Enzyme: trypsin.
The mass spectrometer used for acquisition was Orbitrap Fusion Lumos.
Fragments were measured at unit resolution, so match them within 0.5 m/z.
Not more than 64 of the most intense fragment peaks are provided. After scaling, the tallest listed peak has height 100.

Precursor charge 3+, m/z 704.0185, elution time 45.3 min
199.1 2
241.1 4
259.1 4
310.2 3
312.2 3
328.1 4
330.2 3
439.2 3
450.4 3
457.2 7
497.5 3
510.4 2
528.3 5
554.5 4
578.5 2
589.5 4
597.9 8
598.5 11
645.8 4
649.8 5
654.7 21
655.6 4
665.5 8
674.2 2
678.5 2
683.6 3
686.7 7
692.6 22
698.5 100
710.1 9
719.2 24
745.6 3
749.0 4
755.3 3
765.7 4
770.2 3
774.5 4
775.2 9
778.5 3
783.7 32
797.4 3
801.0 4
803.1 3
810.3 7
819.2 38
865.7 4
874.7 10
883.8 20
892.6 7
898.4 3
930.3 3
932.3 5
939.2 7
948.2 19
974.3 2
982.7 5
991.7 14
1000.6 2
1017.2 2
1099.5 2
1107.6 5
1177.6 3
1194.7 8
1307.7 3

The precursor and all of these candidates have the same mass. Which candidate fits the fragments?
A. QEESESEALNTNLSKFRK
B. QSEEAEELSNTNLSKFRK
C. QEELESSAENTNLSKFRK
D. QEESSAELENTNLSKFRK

Choose B, QSEEAEELSNTNLSKFRK. The counts of b and y ions that match are 11 for A, 21 for B, 14 for C and 13 for D.

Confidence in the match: 99%
Annotated peaks: 199.1 -> b(2)-NH3; 328.1 -> b(3)-NH3; 450.4 -> y(3); 457.2 -> b(4)-NH3; 528.3 -> b(5)-NH3; 554.5 -> y(9)²⁺; 578.5 -> y(4); 597.9 -> y(10)²⁺; 654.7 -> y(11)²⁺; 665.5 -> y(5); 674.2 -> b(6); 698.5 -> precursor-H2O³⁺; 710.1 -> y(12)-H2O²⁺; 719.2 -> y(12)²⁺; 775.2 -> y(13)-NH3²⁺ or a(7); 778.5 -> y(6); 783.7 -> y(13)²⁺; 819.2 -> y(14)²⁺; 874.7 -> y(7)-H2O or y(15)-H2O²⁺; 883.8 -> y(15)²⁺; 892.6 -> y(7); 898.4 -> b(8)-H2O; 948.2 -> y(16)²⁺; 991.7 -> y(17)²⁺; 1099.5 -> b(10)-H2O; 1107.6 -> y(9); 1194.7 -> y(10); 1307.7 -> y(11)